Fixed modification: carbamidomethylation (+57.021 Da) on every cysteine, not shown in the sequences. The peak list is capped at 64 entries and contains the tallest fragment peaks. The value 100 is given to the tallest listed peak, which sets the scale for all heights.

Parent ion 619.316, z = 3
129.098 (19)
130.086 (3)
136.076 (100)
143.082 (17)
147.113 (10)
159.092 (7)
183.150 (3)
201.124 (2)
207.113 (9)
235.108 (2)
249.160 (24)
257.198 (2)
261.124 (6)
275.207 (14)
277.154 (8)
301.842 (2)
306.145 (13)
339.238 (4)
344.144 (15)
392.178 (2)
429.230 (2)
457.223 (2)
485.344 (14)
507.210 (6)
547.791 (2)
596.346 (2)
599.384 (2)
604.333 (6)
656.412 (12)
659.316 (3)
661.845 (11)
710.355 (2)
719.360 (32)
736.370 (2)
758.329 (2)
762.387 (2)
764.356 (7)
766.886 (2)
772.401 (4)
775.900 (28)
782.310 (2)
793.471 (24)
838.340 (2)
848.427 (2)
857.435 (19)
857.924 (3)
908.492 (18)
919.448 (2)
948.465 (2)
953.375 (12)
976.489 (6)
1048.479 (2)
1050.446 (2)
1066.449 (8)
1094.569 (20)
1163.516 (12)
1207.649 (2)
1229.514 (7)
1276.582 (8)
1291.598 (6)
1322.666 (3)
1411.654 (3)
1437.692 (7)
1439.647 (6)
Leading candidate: AAYLDDLWDHGNPLKK
Reliability: 0.99
PTMs: none
Molecular formula: C85H126N22O25
Matched intensity: 76%
Bond coverage: 13 of 15
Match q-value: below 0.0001
From protein: ATP-dependent (S)-NAD(P)H-hydrate dehydratase (SMACR_05960, A0A8S8ZX70)
Protein positions: 310-325
Neutral mass: 1854.926 Da
Fragment assignments: 130.086 y1-NH3; 136.076 imm(Y); 143.082 b2; 147.113 y1; 159.092 imm(W); 207.113 internal AY-CO; 235.108 internal AY; 249.160 internal YL-CO; 257.198 y2-H2O; 275.207 y2; 277.154 internal YL; 306.145 b3; 339.238 internal PLK; 344.144 internal LDD; 392.178 internal YLD; 485.344 y4; 507.210 internal YLDD; 547.791 y9++; 599.384 y5; 604.333 y10++; 656.412 y6; 661.845 y11++; 710.355 y12-H2O++; 719.360 y12++; 766.886 y13-H2O++; 775.900 y13++; 793.471 y7; 848.427 y14-H2O++; 857.435 y14++; 908.492 y8; 1094.569 y9; 1207.649 y10; 1322.666 y11; 1437.692 y12

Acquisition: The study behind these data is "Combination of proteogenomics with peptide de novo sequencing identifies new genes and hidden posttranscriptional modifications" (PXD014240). Sample organism: Sordaria macrospora. Sample details: strain: R19027 (wild type); genotype: wild type; genome: PRJNA391581; material: mycelium; time: 7 days; medium: BMM liquid medium; method: trypsin digestion, pH 8. Proteolysis: trypsin.